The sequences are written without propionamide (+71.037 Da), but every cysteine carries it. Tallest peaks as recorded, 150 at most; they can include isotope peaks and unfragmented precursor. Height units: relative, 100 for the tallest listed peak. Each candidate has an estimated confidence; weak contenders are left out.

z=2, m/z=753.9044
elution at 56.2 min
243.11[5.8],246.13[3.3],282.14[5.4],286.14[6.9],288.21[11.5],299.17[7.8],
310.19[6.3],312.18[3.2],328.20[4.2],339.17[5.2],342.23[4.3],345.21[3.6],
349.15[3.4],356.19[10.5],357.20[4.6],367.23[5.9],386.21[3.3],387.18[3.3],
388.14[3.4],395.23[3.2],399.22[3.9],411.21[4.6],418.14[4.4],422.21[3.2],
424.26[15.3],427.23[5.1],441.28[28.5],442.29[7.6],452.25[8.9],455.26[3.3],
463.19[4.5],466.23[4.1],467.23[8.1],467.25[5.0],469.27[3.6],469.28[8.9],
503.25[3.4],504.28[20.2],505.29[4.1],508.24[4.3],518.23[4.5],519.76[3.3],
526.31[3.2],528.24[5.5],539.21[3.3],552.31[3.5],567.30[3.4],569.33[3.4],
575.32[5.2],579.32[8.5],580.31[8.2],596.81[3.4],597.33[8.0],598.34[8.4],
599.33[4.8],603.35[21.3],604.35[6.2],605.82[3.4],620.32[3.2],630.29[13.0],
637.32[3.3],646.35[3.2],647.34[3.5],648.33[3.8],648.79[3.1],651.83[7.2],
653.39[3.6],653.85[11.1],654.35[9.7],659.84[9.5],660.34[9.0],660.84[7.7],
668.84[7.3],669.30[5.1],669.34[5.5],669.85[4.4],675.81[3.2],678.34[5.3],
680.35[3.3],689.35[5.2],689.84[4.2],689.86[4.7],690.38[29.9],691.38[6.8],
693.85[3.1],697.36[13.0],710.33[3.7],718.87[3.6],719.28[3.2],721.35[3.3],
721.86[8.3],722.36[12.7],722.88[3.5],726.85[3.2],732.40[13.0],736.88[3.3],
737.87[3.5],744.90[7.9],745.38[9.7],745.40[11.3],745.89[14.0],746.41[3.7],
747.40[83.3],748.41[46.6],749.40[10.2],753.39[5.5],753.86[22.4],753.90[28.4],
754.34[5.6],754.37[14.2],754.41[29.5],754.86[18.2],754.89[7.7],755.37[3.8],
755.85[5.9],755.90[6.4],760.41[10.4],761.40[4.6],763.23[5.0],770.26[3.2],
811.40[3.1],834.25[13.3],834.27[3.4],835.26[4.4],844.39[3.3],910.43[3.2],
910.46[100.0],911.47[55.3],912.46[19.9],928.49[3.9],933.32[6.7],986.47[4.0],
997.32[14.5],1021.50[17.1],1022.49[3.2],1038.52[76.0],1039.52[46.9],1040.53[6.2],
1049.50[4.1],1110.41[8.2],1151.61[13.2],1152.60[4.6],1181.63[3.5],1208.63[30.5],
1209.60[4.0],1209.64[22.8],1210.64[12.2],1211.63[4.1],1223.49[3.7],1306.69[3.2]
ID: LGQGLQYGSVTDLR (confidence 99%)
Molecular formula: C65H107N19O22
Calculated mass: 1505.7838 Da
Share of listed intensity explained: 59%
Bond coverage: 11 of 13
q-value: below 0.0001
From protein: Protein bassoon (BSN, Q9UPA5)
Taxon: Homo sapiens
Observed mass: 1505.794 Da
Residues whose order the peaks leave open: T11-D12, L13-R14
Identified fragments: y8+ (910.46); y7+ (747.40); y9+ (1038.52); y8+ isotope (911.47); y9+ isotope (1039.52); y7+ isotope (748.41); y11+ (1208.63); y6+ (690.38); prec++ isotope (754.41); a5+ (441.28); prec++ (753.90); y5+ (603.35); y4+ (504.28); y9-NH3+ (1021.50); y10+ (1151.61); y13++ (697.36); a7+ (732.40); y2+ (288.21); prec-H2O++ isotope (745.40); b4+ (356.19); b7+ (760.41); prec-NH3++ (745.38); y12-H2O++ (659.84); y12-H2O++ isotope (660.34); b5-NH3+ (452.25); b5+ (469.28); b6-H2O+ (579.32); b6-NH3+ (580.31); b6+ (597.33); prec-H2O++ (744.90); b3+ (299.17); y12-H2O++ 2nd isotope (660.84); a5+ isotope (442.29); y12++ (668.84); y6+ isotope (691.38); y5+ isotope (604.35); y9+ 2nd isotope (1040.53); internal GQG (243.11); y12++ isotope (669.34); b3-NH3+ (282.14); b4-NH3+ (339.17); internal QGLQ (427.23); y12++ 2nd isotope (669.85); internal QYG (349.15); y10-H2O++ (567.30); y9++ (519.76)

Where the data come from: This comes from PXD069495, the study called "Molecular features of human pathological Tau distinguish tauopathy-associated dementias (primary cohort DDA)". Species sampled: Homo sapiens. The sample: material: cerebral cortex; clinical group: chronic traumatic encephalopathy; extract: sarkosyl-insoluble fraction. Proteins were subjected to digestion with trypsin. The experiment used timsTOF Pro as its mass spectrometer.